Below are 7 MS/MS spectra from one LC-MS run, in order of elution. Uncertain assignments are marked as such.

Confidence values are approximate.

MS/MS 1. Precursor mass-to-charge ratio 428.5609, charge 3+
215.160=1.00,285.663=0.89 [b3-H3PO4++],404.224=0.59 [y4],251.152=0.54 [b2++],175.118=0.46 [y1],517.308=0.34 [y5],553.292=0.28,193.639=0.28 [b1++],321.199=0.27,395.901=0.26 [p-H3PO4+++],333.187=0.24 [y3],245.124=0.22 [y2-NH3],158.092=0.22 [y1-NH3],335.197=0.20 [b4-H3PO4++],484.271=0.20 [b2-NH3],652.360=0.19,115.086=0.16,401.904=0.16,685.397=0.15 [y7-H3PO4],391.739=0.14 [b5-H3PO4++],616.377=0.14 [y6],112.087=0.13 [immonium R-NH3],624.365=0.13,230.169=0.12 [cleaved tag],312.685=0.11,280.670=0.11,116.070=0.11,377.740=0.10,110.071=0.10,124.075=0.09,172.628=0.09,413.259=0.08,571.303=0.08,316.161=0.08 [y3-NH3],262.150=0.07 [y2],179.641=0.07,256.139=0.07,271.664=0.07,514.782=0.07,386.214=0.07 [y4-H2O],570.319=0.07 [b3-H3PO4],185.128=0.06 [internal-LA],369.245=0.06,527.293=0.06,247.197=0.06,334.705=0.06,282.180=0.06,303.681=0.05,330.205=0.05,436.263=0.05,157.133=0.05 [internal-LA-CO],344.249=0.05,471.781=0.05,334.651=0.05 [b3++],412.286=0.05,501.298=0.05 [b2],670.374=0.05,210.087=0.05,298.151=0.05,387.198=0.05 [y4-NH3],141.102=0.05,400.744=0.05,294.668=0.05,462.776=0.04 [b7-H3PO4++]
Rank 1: [TMT6plex]-RDS[Phospho]VLAASR, firm, 99%
Bonds covered: 8 of 8 | Organism: Homo sapiens | Observed mass: 1282.661 Da

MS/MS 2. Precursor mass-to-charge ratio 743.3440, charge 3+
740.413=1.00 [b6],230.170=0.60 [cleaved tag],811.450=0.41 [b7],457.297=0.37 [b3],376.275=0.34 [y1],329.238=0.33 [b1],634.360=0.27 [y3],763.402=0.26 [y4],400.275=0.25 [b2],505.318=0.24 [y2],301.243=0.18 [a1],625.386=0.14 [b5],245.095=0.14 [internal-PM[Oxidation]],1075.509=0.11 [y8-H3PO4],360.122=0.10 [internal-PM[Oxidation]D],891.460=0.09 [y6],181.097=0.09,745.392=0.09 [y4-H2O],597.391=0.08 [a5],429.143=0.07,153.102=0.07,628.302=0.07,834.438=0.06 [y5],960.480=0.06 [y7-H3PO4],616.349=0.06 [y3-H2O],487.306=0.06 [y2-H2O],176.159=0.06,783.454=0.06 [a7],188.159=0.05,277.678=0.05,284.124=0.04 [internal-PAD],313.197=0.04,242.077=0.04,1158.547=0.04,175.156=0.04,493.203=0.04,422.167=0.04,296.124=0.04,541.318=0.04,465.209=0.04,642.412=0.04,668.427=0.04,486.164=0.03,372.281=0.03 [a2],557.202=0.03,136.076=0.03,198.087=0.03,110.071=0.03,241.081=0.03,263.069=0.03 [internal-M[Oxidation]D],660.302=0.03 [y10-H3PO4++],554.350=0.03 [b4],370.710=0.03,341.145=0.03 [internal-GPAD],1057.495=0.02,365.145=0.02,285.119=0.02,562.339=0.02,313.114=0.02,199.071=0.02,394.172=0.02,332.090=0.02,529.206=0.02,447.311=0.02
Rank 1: [TMT6plex]-VAGPADAPM[Oxidation]DS[Phospho]GAEEEK[TMT6plex], firm, 99%
Bonds covered: 13 of 16 | Organism: Homo sapiens | Observed mass: 2227.010 Da

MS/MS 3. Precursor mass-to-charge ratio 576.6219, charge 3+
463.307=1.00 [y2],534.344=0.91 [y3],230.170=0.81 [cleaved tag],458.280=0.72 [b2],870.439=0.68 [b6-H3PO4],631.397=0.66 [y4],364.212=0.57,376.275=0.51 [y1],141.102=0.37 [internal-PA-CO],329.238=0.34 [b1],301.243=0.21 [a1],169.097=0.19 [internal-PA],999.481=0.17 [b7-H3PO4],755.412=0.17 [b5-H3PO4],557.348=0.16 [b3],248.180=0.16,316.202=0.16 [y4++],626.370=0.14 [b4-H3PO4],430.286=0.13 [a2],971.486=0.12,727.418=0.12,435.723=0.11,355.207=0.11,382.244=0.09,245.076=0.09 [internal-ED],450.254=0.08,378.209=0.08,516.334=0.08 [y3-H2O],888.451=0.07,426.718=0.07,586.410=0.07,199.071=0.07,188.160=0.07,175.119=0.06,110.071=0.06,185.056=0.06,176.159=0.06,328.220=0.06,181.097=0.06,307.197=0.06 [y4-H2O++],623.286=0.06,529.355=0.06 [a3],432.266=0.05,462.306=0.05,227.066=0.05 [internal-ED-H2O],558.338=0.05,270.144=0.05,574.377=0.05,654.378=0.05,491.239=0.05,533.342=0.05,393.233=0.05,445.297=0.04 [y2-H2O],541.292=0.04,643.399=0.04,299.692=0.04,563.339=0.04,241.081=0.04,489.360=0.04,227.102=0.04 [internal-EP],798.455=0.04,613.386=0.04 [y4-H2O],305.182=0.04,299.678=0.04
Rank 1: [TMT6plex]-VEVS[Phospho]EDEPASK[TMT6plex], firm, 99%
Bonds covered: 7 of 10 | Organism: Homo sapiens | Observed mass: 1726.844 Da

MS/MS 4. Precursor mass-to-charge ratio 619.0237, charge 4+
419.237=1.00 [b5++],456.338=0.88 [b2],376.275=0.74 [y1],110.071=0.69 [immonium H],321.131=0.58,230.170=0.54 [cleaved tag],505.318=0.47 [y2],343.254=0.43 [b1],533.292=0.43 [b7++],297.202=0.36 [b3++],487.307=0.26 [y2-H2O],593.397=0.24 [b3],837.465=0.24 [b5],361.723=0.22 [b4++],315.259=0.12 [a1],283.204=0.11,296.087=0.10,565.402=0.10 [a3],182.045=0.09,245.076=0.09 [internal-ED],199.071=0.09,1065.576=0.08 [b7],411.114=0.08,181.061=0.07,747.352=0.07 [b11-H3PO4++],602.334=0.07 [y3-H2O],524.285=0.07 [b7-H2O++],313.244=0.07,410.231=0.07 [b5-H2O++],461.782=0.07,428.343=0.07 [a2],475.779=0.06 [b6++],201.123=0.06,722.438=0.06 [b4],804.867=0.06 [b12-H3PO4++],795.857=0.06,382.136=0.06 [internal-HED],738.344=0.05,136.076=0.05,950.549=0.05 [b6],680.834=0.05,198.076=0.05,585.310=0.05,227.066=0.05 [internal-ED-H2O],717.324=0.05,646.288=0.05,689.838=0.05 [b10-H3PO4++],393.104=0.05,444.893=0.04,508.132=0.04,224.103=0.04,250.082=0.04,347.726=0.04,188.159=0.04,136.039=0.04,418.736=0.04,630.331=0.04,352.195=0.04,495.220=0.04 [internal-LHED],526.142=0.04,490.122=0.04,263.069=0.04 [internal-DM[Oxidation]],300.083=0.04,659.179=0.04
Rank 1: [TMT6plex]-LLHEDLDES[Phospho]DDDM[Oxidation]DEK[TMT6plex], firm, 99%
Bonds covered: 9 of 15 | Organism: Homo sapiens | Observed mass: 2472.066 Da

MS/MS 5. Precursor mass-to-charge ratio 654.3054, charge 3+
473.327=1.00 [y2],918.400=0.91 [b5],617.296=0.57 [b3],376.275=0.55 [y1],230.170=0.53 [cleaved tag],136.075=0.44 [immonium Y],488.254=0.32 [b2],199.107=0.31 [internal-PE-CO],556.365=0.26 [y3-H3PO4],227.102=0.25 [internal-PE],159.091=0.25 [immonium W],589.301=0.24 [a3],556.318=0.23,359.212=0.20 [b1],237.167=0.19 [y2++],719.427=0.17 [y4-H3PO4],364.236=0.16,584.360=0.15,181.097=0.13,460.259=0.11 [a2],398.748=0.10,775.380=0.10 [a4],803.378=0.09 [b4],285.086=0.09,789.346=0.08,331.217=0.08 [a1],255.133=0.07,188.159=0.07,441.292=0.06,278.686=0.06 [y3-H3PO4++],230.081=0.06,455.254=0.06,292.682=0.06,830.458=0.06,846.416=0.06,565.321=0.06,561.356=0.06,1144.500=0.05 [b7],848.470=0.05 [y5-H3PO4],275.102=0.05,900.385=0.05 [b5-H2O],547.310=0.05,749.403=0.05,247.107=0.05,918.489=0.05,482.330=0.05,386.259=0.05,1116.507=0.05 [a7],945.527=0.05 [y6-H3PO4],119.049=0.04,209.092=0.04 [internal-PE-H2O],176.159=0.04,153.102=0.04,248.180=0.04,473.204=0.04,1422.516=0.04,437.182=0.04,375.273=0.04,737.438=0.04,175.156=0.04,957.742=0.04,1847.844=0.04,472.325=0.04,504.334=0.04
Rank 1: [TMT6plex]-EEEWDPEYT[Phospho]PK[TMT6plex], firm, 99%
Bonds covered: 8 of 10 | Observed mass: 1959.894 Da

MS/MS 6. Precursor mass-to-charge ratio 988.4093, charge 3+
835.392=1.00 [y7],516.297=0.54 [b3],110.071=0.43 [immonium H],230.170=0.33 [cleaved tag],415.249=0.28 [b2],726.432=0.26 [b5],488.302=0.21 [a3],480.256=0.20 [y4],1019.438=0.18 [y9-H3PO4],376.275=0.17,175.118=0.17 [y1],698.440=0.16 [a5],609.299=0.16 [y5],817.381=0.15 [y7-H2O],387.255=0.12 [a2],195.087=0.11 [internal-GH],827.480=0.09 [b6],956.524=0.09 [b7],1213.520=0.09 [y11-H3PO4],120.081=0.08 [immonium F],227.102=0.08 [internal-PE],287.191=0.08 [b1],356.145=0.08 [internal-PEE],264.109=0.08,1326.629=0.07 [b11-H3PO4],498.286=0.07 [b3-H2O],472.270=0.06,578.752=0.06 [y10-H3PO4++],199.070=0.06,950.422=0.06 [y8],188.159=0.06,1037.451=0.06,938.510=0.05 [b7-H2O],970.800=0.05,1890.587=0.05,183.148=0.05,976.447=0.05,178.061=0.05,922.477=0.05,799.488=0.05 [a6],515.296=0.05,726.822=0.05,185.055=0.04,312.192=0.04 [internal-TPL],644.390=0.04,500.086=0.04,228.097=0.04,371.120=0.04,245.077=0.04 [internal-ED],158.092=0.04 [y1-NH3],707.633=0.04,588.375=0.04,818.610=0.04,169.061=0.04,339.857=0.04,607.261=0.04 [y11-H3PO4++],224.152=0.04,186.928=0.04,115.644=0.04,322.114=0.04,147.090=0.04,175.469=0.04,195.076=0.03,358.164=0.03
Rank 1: [TMT6plex]-GQTPLTEGS[Phospho]EDLDGHS[Phospho]DPEESFAR, firm, 99%
Bonds covered: 11 of 23 | Organism: Homo sapiens | Observed mass: 2962.206 Da

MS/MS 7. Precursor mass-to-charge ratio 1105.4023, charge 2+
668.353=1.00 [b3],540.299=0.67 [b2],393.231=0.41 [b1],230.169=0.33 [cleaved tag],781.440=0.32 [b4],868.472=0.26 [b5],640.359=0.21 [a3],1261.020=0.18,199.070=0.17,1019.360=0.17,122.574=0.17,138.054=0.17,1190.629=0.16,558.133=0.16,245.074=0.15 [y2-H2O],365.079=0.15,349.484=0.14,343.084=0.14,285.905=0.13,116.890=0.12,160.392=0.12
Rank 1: [TMT6plex]-YFQISQDEDES[Phospho]ES[Phospho]ED, fair, 75%; alternatively [TMT6plex]-YFQIS[Phospho]QDEDESES[Phospho]ED, speculative, 5%; alternatively [TMT6plex]-YFQIS[Phospho]QDEDES[Phospho]ESED, speculative, 5%
Organism: Homo sapiens | Observed mass: 2208.790 Da

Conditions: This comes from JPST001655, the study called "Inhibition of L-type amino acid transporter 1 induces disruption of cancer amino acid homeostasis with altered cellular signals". This sample is of Homo sapiens origin. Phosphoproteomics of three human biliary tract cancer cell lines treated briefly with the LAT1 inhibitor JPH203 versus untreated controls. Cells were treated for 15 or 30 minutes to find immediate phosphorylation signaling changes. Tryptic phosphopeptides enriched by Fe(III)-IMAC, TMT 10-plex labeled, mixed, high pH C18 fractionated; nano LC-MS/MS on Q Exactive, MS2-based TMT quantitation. The sample: material: biliary tract cancer cells; strain: KKU-100; time: 30 min; extract: Fe(III)-IMAC phosphopeptide enrichment. Protease: trypsin. These spectra were measured on Q Exactive.